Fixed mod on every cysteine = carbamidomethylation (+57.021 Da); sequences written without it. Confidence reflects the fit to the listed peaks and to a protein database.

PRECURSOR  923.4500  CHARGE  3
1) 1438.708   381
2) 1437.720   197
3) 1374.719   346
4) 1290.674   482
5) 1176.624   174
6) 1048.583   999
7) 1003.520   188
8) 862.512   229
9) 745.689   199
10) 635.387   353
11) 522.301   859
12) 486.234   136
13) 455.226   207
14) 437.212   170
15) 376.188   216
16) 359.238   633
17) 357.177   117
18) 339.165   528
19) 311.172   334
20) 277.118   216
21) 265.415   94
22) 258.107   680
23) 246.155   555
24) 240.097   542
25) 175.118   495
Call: EQVFEMPTGGAAIM(+15.99)NQGENLLYLAR
Conf.: 0.80
Runners-up: EQVFEM(+15.99)PTGGAAIMNQGENLLYLAR, probability 0.20
The site of the modification is ambiguous.
Observed mass: 2767.328 Da
Fragment matches under the best match:
175.12  y1
240.10  b2-18
246.16  y2
258.11  b2
277.12  int FE
339.17  b3-18
357.18  b3
359.24  y3
376.19  int VFE
455.23  int PTGGAA
486.23  b4-18
522.30  y4
635.39  y5
862.51  y7
1048.58  y9
1176.62  y10
1290.67  y11
1437.72  y12

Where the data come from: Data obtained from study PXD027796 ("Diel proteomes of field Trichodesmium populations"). Hand-picked colonies rinsed in filtered seawater, collected on 0.2 µm filters and flash frozen; SDS protein extraction, tube-gel trypsin digestion; 4 h C18 nanoLC gradient on a Q Exactive HF, MS1 m/z 380-1280, data-dependent acquisition. Sample details: organism: Trichodesmium; material: colonies of mixed morphology; setting: open ocean surface, subtropical Atlantic; extract: SDS protein extract, tryptic digest. Peptides were generated by digestion with trypsin. MS instrument: Q Exactive HF.